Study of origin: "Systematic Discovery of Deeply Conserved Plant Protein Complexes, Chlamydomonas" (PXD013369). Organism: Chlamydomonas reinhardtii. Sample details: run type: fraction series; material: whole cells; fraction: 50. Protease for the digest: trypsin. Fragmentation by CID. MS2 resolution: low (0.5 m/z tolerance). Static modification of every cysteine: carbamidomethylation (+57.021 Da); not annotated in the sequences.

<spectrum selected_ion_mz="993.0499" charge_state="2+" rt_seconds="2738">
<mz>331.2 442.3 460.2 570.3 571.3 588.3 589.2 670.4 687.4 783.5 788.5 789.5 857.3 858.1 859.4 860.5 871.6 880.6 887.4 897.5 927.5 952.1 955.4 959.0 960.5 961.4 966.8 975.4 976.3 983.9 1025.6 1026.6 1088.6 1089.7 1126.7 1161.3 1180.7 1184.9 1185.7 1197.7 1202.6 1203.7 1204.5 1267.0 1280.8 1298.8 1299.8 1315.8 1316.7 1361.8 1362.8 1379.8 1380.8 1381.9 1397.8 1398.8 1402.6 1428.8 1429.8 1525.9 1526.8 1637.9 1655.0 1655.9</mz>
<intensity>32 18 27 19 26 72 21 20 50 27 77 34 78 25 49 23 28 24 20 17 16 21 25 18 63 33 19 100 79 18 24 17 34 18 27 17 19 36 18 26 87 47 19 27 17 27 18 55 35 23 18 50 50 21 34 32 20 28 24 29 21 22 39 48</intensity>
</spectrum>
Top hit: IITTQLLNQTATVQEPSK [99%]
PTMs: none
Formula: C86H149N23O30
Matched intensity: 69%
Observed mass: 1984.085 Da
Annotated peaks: {"y3": 331.2, "y4-H2O": 442.3, "y4": 460.2, "y5-H2O": 570.3, "y5-NH3": 571.3, "y5": 588.3, "y5 13C": 589.2, "b6": 670.4, "y6": 687.4, "b7": 783.5, "y7": 788.5, "y7 13C": 789.5, "y8": 859.4, "y8 13C": 860.5, "b8-NH3": 880.6, "b8": 897.5, "y9": 960.5, "y9 13C": 961.4, "b9": 1025.6, "b9 13C": 1026.6, "y10": 1088.6, "y10 13C": 1089.7, "b10": 1126.7, "b11-NH3": 1180.7, "b11": 1197.7, "y11": 1202.6, "y11 13C": 1203.7, "b12-H2O": 1280.8, "b12": 1298.8, "b12 13C": 1299.8, "y12": 1315.8, "y12 13C": 1316.7, "b13-H2O": 1379.8, "b13-H2O 13C": 1380.8, "b13": 1397.8, "b13 13C": 1398.8, "y13": 1428.8, "y13 13C": 1429.8, "b14": 1525.9, "b14 13C": 1526.8, "b15-NH3": 1637.9, "b15": 1655.0, "b15 13C": 1655.9}